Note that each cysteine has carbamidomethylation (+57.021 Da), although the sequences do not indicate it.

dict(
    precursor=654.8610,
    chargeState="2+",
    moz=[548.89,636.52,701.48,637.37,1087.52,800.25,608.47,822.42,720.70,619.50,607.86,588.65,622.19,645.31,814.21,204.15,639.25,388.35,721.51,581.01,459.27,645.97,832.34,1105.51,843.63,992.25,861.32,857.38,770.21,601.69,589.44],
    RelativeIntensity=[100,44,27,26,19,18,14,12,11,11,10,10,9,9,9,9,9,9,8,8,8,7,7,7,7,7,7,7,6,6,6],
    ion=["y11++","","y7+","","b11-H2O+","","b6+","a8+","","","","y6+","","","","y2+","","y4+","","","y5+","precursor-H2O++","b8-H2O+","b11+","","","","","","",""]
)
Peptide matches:
1. [Gln->pyro-Glu]-QTPGQLLEAALGK - 0.99
Mods: cyclisation to pyroglutamate on the N-terminus
Elemental formula: C58H97N15O19
Mass error: -0.8 ppm
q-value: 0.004
Measured neutral mass: 1307.707 Da

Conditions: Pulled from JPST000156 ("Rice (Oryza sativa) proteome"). Organism(s): Oryza sativa. Sample details: material: undifferentiated cultured cells; extract: tryptic digest. The proteins had been digested by trypsin. Run on LTQ Orbitrap. Expect fragment mass errors of up to 0.5 m/z.